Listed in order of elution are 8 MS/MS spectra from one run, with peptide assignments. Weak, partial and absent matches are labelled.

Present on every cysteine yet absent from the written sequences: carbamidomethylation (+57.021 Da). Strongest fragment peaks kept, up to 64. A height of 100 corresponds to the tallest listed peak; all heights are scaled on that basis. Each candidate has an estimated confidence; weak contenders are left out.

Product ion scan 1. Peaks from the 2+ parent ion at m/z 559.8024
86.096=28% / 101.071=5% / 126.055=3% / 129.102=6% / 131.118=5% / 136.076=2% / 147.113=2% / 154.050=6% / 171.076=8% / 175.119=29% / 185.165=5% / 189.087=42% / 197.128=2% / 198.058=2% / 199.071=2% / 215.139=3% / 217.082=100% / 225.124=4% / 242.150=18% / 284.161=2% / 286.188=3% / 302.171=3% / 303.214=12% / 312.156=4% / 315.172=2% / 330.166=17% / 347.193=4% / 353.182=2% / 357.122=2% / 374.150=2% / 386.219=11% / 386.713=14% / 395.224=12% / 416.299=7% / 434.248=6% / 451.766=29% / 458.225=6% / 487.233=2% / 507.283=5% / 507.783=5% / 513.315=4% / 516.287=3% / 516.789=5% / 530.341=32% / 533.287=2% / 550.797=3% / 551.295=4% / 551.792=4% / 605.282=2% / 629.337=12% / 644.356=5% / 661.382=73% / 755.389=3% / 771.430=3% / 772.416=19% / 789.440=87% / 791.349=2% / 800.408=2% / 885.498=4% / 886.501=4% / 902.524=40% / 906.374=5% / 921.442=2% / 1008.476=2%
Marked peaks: y1 175.119 | y2 303.214 | y3 416.299 | y4 530.341 | y5 661.382 | y6 789.440 | y6++ 395.224 | y7 902.524 | y7++ 451.766 | y8++ 516.287 | b2 217.082 | b3 330.166 | b4 458.225 | y2-NH3 286.188 | y4-NH3 513.315 | y5-NH3 644.356 | y6-NH3 772.416 | y6-NH3++ 386.713 | y7-NH3 885.498 | y8-H2O++ 507.283 | b2-H2O 199.071 | b3-H2O 312.156 | a2 189.087 | a3 302.171 | p-H2O++ 550.797 | p-NH3++ 551.295 | int. IQ 242.150 | int. QMN 374.150 | int. IQMN 487.233 | imm L/I 86.096 | imm Q 101.071 | y8-H2O++ isotope 507.783 | p-NH3++ isotope 551.792 | y7-NH3 isotope 886.501
Potential peptides:
#1 SEIQMNIKR - 99%

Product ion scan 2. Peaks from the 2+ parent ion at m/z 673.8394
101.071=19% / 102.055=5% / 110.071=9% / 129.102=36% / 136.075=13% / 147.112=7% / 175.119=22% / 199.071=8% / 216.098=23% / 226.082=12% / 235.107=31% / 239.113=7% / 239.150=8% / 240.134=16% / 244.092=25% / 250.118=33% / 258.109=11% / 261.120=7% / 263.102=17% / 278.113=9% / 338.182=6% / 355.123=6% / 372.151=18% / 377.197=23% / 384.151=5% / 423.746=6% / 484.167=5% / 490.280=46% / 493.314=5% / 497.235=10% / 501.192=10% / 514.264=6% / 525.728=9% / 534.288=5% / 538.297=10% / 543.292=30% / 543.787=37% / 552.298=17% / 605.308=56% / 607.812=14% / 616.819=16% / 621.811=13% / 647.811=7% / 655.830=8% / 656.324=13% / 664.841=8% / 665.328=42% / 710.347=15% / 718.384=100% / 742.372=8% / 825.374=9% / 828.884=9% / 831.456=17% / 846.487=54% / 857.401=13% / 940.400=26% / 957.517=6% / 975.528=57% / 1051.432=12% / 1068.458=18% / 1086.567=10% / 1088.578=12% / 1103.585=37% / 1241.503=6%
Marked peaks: y1 175.119 | y3 377.197 | y4 490.280 | y5 605.308 | y6 718.384 | y7 846.487 | y7++ 423.746 | y8 975.528 | y9 1103.585 | y9++ 552.298 | y10++ 616.819 | b2 244.092 | b3 372.151 | b4 501.192 | b6 742.372 | b7 857.401 | y8-H2O 957.517 | y9-NH3 1086.567 | y9-H2O++ 543.292 | y9-NH3++ 543.787 | y10-H2O++ 607.812 | b2-H2O 226.082 | b3-NH3 355.123 | b4-NH3 484.167 | a2 216.098 | p-NH3++ 665.328 | int. EQ 258.109 | imm Q 101.071 | imm E 102.055
Potential peptides:
#1 NEQEKIDIAMR - 99%

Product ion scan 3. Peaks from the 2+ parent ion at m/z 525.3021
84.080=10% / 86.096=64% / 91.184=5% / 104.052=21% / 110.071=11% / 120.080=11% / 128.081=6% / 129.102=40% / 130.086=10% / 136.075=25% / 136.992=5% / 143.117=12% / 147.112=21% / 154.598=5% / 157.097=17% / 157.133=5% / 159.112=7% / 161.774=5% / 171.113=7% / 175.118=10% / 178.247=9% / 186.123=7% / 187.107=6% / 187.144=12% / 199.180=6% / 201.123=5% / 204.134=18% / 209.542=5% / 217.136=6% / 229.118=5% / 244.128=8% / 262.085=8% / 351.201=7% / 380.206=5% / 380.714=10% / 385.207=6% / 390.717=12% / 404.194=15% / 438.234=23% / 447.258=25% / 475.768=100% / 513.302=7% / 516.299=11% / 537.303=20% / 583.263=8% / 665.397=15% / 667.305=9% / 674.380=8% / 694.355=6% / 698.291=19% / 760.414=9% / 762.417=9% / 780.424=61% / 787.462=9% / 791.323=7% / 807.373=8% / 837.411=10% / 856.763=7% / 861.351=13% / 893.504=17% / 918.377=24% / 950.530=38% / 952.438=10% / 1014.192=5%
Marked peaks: y1 147.112 | y2 204.134 | y3 351.201 | y4 438.234 | y5 537.303 | y6 665.397 | y7 780.424 | y7++ 390.717 | y8 893.504 | y8++ 447.258 | y9 950.530 | y9++ 475.768 | b2 157.097 | b4 385.207 | b5 513.302 | y1-NH3 130.086 | y2-H2O 186.123 | y2-NH3 187.107 | y7-H2O 762.417 | a2 129.102 | p-H2O++ 516.299 | int. GI-CO 143.117 | int. GI 171.113 | int. ID-CO 201.123 | int. ID 229.118 | int. DK 244.128 | imm K-NH3 84.080 | imm L/I 86.096 | imm F 120.080
Potential peptides:
#1 VGIDKVSFGK - 99%
Probably mixed in: MGYDNMYR (2+), giving y1 175.118 | y4 583.263 | y5 698.291 | y6 861.351 | y7 918.377

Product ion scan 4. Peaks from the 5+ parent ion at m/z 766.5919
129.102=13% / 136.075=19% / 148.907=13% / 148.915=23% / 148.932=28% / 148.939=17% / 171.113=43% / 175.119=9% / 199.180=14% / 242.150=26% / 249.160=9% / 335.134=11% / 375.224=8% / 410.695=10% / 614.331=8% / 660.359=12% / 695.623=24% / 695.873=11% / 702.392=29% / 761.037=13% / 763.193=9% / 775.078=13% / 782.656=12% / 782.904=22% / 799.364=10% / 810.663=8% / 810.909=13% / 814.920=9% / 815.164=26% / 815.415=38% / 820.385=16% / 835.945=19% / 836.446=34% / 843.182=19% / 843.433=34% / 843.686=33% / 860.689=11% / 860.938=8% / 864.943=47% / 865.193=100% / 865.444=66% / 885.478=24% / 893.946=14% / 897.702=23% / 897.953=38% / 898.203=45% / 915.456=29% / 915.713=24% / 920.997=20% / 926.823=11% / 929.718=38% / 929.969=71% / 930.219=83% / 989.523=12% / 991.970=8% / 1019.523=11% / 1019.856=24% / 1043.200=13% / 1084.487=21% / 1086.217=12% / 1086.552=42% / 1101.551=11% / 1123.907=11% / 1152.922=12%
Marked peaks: y1 175.119 | y15++ 835.945 | y16++ 885.478 | y17++ 920.997 | y17+++ 614.331 | y18++ 989.523 | y21+++ 775.078 | y25+++ 926.823 | y27+++ 1019.523 | y28+++ 1043.200 | y29+++ 1086.217 | y30+++ 1123.907 | y31+++ 1152.922 | b2 171.113 | b3 242.150 | p-NH3^5 763.193 | imm Y 136.075 | y15++ isotope 836.446 | y27+++ isotope 1019.856 | y29+++ isotope 1086.552
Potential peptides:
#1 IGAMSLEAYDGRIEPFTHAVHAVRPHQGQIETAAR - 90%

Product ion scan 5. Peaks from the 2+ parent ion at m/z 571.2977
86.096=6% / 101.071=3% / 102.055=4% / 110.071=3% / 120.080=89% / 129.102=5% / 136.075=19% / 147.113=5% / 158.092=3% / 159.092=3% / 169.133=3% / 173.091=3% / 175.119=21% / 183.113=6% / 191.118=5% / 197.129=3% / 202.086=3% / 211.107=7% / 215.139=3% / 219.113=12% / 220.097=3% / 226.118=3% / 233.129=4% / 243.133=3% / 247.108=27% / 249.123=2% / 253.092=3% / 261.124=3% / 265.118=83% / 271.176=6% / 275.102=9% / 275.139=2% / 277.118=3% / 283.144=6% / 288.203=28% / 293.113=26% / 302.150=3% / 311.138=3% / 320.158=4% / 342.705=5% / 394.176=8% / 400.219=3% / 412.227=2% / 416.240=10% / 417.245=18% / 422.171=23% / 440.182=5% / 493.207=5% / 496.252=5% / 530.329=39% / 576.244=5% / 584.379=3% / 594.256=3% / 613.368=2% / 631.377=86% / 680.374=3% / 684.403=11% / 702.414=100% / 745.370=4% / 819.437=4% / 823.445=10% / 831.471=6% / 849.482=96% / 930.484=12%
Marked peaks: y1 175.119 | y2 288.203 | y3 417.245 | y4 530.329 | y5 631.377 | y6 702.414 | y7 849.482 | b2 293.113 | b3 440.182 | y1-NH3 158.092 | y2-NH3 271.176 | y3-NH3 400.219 | y5-H2O 613.368 | y6-H2O 684.403 | y6-H2O++ 342.705 | y7-H2O 831.471 | y7-H2O++ 416.240 | b2-H2O 275.102 | b3-H2O 422.171 | b4-H2O 493.207 | b5-H2O 594.256 | a1 102.055 | a2 265.118 | int. AT 173.091 | int. FA-CO 191.118 | int. TL-H2O 197.129 | int. TL 215.139 | int. FA 219.113 | int. LE 243.133 | int. YF-CO 283.144 | int. FAT-H2O 302.150 | int. YF 311.138 | int. FAT 320.158 | imm L/I 86.096 | imm F 120.080 | imm Y 136.075
Potential peptides:
#1 EYFATLELR - 99%

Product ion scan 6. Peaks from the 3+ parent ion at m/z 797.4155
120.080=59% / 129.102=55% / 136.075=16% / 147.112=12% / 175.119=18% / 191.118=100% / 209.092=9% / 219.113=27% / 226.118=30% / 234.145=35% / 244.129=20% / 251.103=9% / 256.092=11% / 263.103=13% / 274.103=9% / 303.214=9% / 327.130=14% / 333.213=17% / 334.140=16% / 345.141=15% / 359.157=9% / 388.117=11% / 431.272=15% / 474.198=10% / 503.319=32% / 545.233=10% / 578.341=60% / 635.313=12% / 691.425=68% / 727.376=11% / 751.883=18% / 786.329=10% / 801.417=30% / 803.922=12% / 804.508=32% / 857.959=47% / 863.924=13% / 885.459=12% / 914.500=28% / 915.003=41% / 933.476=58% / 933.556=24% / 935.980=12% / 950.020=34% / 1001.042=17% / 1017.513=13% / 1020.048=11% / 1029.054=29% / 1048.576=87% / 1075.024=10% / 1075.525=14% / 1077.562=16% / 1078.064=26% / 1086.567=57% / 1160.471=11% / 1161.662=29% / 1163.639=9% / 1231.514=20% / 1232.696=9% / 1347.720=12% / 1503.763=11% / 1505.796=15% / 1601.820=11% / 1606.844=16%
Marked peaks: y1 147.112 | y2 234.145 | y3 333.213 | y5 503.319 | y10 1163.639 | y13++ 751.883 | y14 1601.820 | y14++ 801.417 | y15++ 857.959 | y16++ 914.500 | y17++ 950.020 | y19++ 1029.054 | y20++ 1086.567 | b2 219.113 | b3 334.140 | y1-H2O 129.102 | y19-H2O++ 1020.048 | y20-H2O++ 1077.562 | y20-NH3++ 1078.064 | b5-H2O 474.198 | b6-H2O 545.233 | a2 191.118 | int. DGT-H2O 256.092 | int. FD 263.103 | int. DGT 274.103 | int. DGTA 345.141 | imm F 120.080 | y16++ isotope 915.003
Potential peptides:
#1 AFDGTAIIVSHDREFLDGLVSK - 50%
#2 AFDGTAIIVSHDREFIDGLVSK - 50%
Leucine and isoleucine cannot be told apart here.

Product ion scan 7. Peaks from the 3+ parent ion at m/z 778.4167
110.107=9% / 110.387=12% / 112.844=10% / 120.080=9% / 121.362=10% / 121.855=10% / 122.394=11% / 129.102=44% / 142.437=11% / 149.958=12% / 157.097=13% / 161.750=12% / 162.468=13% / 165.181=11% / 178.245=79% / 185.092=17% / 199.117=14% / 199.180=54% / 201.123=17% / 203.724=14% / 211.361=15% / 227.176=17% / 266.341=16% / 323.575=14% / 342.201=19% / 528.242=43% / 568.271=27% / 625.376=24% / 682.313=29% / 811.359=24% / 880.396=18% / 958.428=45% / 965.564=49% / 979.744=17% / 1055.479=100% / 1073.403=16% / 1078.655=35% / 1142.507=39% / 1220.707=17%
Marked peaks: y6 568.271 | y7 682.313 | y8 811.359 | y9 958.428 | y10 1055.479 | y10++ 528.242 | y11 1142.507 | b2 227.176 | b3 342.201 | b9 965.564 | b10 1078.655 | y1-H2O 129.102 | a2 199.180 | int. SP-CO 157.097 | int. SP 185.092 | int. LS 201.123 | imm F 120.080
Potential peptides:
#1 IIDIKPDGLLLSPFENSGGYGK - 90%

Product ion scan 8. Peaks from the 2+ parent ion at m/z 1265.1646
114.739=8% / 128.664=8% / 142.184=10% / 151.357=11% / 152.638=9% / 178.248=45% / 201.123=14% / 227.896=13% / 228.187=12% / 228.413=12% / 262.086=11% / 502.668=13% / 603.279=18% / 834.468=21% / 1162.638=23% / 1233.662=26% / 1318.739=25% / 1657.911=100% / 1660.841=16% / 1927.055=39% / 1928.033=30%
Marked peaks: y8 834.468 | y11 1162.638 | y13 1318.739 | y16 1657.911 | y19 1927.055 | b5 603.279 | a2 201.123 | int. NM(+15.99) 262.086
Potential peptides:
#1 DLLNM(+15.99)PATPLEGVQTVLSTLSSAR - 60%

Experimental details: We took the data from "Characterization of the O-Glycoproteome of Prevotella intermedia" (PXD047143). Origin (species): Prevotella intermedia ATCC 25611 = DSM 20706. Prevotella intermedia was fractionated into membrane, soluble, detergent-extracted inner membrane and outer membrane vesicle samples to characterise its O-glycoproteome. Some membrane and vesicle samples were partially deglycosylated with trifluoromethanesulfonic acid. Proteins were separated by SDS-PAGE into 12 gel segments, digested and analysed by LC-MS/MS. Sample details: strain: ATCC 25611. Proteolytic enzyme: trypsin. Instrument = Orbitrap Fusion Lumos.